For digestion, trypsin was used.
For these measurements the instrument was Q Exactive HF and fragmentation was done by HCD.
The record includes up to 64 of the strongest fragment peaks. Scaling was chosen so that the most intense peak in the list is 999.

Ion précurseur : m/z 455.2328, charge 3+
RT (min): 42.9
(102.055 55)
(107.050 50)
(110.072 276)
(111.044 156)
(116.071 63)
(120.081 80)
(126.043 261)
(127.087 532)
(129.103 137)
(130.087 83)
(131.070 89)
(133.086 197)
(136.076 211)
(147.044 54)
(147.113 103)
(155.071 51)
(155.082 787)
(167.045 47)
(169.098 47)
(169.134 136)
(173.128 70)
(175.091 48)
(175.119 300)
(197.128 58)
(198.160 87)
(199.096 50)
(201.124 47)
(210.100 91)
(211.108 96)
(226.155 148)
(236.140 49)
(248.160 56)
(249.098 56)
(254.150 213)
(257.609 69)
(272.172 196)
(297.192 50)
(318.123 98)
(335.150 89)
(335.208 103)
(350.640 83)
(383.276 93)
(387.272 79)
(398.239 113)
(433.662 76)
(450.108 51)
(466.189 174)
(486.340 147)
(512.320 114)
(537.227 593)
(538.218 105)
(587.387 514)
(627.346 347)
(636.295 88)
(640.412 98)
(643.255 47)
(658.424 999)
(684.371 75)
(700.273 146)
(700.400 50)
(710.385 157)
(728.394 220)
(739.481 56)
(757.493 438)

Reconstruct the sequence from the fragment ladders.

Charge 3+ and m/z 455.2328 put the neutral mass of the precursor at 1362.677 Da.

Take water plus a proton (19.018) as the start and read the y series from the C-terminus:
y1 175.119: +156.101 = R
y2 335.150: +160.031 = C(+57.02)
y3 466.189: +131.039 = M
y4 537.227: +71.038 = A
y5 636.295: +99.068 = V
Subtract the last y ion from the whole peptide (MH+): 727.39 = a stretch of undetermined residues

b ladder from the N-terminus, baseline proton = 1.007:
b? 383.276: +382.269 = a stretch of undetermined residues
b? 512.320: +129.044 = E
b? 627.346: +115.026 = D
b? 728.394: +101.048 = T

These steps get as far as <382.269>EDTVAMC[+57.0215]R, leaving the gaps open.

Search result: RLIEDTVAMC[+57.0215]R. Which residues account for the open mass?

Gap 382.269 -> RLI (382.269)
Whole peptide: calculated 1362.675 Da, measured 1362.677.

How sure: firm, 99%
Explained peaks: 102.06 = immonium E, 127.09 = b2-NH3^2, 175.12 = y1, 318.12 = y2-NH3, 335.15 = y2, 383.28 = b3, 466.19 = y3, 512.32 = b4, 537.23 = y4, 627.35 = b5, 636.30 = y5, 700.40 = a6, 710.39 = b6-H2O, 728.39 = b6